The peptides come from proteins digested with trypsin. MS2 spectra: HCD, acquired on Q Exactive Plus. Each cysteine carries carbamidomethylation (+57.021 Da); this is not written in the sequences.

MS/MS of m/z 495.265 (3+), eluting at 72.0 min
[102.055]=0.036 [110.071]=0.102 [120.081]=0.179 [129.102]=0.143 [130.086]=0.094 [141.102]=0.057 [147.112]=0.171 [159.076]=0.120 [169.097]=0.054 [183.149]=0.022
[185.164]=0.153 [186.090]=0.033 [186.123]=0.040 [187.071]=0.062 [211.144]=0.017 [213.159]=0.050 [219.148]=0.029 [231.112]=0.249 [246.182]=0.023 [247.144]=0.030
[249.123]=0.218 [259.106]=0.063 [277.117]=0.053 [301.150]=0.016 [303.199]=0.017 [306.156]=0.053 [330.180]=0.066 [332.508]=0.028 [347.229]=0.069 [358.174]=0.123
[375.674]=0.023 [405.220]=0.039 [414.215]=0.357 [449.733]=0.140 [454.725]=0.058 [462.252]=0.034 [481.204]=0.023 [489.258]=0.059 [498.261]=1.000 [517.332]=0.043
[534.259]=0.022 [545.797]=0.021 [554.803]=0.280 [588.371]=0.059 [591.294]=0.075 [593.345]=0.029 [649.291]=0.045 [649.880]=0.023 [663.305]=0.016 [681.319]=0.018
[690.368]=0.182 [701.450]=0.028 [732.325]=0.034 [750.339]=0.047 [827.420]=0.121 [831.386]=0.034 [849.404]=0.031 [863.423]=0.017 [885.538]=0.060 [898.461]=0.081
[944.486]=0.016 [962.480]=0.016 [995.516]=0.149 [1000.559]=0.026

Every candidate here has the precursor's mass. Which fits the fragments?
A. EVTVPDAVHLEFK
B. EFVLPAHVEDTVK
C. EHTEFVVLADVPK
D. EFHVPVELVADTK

EFVLPAHVEDTVK, choice B.

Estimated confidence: secure
Ion assignments: 147.11 = y1 | 246.18 = y2 | 347.23 = y3 | 462.25 = y4 | 591.29 = y5 | 690.37 = y6 | 827.42 = y7 | 414.22 = y7(2+) | 898.46 = y8 | 449.73 = y8(2+) | 995.52 = y9 | 498.26 = y9(2+) | 554.80 = y10(2+) | 277.12 = b2 | 129.10 = y1-H2O | 130.09 = y1-NH3 | 545.80 = y10-H2O(2+) | 259.11 = b2-H2O | 358.17 = b3-H2O | 102.06 = a1 | 249.12 = a2 | 489.26 = parent-H2O(3+) | 141.10 = internal PA-CO | 169.10 = internal PA | 183.15 = internal LP-CO | 185.16 = internal VL-CO | 211.14 = internal LP | 213.16 = internal VL | 219.15 = internal FV-CO | 247.14 = internal FV | 306.16 = internal PAH | 481.20 = internal HVED | 649.29 = internal PAHVED | 110.07 = immonium H | 120.08 = immonium F
Likely interfering peptide: DALGKDPSLATLGVK/3 at m/z 495.62, with 187.07 = b2 | 303.20 = y3 | 517.33 = y5 | 588.37 = y6 | 701.45 = y7 | 885.54 = y9 | 1000.56 = y10